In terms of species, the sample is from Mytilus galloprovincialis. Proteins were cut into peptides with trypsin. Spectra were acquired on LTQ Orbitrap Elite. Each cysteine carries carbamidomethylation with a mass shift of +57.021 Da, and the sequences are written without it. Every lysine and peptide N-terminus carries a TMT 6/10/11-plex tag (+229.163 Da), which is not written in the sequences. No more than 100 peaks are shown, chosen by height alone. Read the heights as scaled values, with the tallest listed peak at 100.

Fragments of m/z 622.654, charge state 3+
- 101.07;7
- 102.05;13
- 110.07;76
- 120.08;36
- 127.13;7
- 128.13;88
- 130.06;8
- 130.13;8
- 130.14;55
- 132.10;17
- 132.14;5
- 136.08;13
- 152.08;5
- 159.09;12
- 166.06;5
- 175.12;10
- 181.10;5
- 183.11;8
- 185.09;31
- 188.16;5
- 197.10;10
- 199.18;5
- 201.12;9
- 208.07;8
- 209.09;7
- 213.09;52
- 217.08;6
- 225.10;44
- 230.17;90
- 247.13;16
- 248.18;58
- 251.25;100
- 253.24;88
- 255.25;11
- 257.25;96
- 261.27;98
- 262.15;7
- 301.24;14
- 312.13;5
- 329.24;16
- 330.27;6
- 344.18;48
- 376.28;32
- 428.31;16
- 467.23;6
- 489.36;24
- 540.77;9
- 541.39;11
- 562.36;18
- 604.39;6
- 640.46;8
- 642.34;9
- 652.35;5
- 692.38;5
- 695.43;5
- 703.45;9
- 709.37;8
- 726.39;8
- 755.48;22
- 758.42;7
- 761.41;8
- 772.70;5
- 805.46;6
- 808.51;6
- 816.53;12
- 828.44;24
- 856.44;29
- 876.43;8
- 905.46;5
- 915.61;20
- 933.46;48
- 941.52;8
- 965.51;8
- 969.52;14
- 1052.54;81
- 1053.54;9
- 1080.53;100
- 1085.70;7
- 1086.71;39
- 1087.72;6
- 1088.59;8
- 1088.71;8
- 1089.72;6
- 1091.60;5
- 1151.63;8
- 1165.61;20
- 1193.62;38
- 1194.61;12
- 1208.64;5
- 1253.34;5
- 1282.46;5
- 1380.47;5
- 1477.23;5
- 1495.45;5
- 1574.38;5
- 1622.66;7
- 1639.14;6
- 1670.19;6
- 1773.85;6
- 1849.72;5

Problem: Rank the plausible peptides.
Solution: SHSTFSGFLISEPDI
Probability correct: 0.99

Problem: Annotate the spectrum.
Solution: 1080.53 b8; 230.17 cleaved tag; 128.13 reporter ion; 1052.54 a8; 110.07 immonium H; 130.14 reporter ion; 933.46 b7; 344.18 y3; 1193.62 b9; 120.08 immonium F; 1165.61 a9; 132.10 y1; 247.13 y2; 102.05 immonium E; 540.77 b8++; 1053.54 a8 M+1; 642.34 b4; 130.13 reporter ion; 876.43 b6; 127.13 reporter ion; 467.23 b7++; 905.46 a7

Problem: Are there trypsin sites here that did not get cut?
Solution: No, none.

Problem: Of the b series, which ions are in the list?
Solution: b4, b6, b7, b8 and b9.

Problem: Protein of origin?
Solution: C1q domain-containing protein (MGAL_10B072756, A0A8B6D0S5), residues 282 to 296 (not unique: other genes encoding it, 1).